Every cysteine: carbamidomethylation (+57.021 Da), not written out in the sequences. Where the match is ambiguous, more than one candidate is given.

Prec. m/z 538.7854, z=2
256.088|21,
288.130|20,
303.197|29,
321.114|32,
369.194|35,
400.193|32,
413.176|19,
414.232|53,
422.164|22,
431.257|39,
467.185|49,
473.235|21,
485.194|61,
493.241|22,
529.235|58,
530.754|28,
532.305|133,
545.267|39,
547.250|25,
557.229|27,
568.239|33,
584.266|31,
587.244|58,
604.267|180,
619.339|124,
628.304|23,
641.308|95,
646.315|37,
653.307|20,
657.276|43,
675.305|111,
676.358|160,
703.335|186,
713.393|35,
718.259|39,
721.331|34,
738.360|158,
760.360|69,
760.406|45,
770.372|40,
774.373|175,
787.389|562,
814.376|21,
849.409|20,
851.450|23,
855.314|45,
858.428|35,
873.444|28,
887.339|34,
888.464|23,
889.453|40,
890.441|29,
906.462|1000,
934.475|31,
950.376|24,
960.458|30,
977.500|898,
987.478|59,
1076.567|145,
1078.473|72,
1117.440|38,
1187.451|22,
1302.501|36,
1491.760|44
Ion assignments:
- y3, 303.197
- y4, 431.257
- y5, 532.305
- y6, 619.339
- y7, 676.358
- y9, 906.462
- y10, 977.500
- b6, 545.267
- b7, 646.315
- b8, 774.373
- b9, 873.444
- y4-17, 414.232
- b7-18, 628.304
- p, 1076.567
- internal-FT[Dehydrated]G, 288.130
Potential peptides:
1) VAFT[Dehydrated]GSTQVGK (fairly confident)
Modified residues: dehydration on T4
Elemental formula: C48H77N13O15
Theoretical neutral mass: 1075.5662 Da
Intensity explained: 51%
Cleavages seen: 8 of 10
Source protein: Aldehyde dehydrogenase 1A1 (Aldh1a1, P24549)
Position in protein: 242-252
Organism: Mus musculus
Precursor neutral mass: 1075.556 Da

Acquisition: The sample material stems from Mus musculus. Sample conditions: material: sperm from caudal epididymis; time: 8 weeks old; multiplexed genotypes: Tmem232 knockout and wild type. Digested with trypsin. The peptides were measured on timsTOF Pro. Note that fragments of known charge are reported as if singly charged.